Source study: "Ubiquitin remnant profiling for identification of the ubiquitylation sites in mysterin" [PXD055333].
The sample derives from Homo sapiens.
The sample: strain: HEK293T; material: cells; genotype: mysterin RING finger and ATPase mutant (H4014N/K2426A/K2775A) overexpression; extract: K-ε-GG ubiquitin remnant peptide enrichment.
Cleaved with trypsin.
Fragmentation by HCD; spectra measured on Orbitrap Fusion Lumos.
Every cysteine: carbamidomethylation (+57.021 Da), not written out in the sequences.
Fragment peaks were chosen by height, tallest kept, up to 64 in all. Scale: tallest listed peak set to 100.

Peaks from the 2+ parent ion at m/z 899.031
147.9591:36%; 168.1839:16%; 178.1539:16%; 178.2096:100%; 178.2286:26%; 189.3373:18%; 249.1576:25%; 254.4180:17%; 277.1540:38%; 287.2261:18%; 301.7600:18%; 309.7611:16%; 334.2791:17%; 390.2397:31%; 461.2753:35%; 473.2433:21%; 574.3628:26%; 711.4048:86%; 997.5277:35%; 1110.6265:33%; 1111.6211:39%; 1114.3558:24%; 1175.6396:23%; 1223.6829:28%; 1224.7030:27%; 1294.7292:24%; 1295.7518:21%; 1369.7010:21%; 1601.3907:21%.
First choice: YLIIALLNATPGPDVVK
How sure: probable
Modified residues: none
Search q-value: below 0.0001
Peak identities: a(2)+ (249.16) | b(2)+ (277.15) | b(3)+ (390.24) | b(5)+ (574.36) | y(7)+ (711.40) | y(10)+ (997.53) | y(11)+ (1110.63) | y(11)+ M+1 (1111.62) | y(12)+ (1223.68) | y(13)+ (1294.73)